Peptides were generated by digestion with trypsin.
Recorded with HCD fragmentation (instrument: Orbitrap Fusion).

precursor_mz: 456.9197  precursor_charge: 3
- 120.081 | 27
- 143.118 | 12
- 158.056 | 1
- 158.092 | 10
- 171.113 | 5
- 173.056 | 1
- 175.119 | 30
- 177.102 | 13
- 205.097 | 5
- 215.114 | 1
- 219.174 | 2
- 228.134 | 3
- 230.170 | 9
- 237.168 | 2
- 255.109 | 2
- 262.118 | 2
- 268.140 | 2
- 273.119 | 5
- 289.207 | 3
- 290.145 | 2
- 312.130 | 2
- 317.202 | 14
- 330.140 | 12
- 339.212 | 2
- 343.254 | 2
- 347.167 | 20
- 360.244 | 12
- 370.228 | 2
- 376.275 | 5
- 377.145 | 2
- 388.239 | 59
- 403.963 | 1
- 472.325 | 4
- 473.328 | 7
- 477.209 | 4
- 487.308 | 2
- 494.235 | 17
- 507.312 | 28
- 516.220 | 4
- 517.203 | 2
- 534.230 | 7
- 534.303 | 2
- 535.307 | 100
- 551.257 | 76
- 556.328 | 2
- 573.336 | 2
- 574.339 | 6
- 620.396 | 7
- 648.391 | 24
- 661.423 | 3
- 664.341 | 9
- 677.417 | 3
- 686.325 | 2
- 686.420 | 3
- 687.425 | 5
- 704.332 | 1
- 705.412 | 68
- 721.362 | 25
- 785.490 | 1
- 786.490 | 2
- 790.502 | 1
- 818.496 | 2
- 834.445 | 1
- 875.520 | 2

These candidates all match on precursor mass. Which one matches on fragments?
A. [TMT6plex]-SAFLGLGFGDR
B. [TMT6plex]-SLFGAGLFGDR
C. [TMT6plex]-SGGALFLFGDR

[TMT6plex]-SAFLGLGFGDR, listed as A. The matched b and y ions number 15 for A, 8 for B and 6 for C.

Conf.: confident, 99%
Assignments: 120.081 -> immonium F | 143.118 -> internal-LG-CO | 158.092 -> y(1)-NH3 | 171.113 -> internal-LG | 173.056 -> internal-GD | 175.119 -> y(1) | 177.102 -> internal-GF-CO | 205.097 -> internal-GF | 228.134 -> internal-GLG | 230.170 -> tag ion | 262.118 -> internal-GFG | 273.119 -> y(2)-NH3 | 289.207 -> a(1) | 290.145 -> y(2) | 317.202 -> b(1) | 330.140 -> y(3)-NH3 | 347.167 -> y(3) | 360.244 -> a(2) | 370.228 -> b(2)-H2O | 377.145 -> internal-GFGD | 388.239 -> b(2) | 477.209 -> y(4)-NH3 | 494.235 -> y(4) | 507.312 -> a(3) | 534.230 -> y(5)-NH3 | 535.307 -> b(3) | 551.257 -> y(5) | 620.396 -> a(4) | 648.391 -> b(4) | 664.341 -> y(6) | 677.417 -> a(5) | 704.332 -> y(7)-NH3 | 705.412 -> b(5) | 721.362 -> y(7) | 790.502 -> a(6) | 818.496 -> b(6) | 834.445 -> y(8) | 875.520 -> b(7)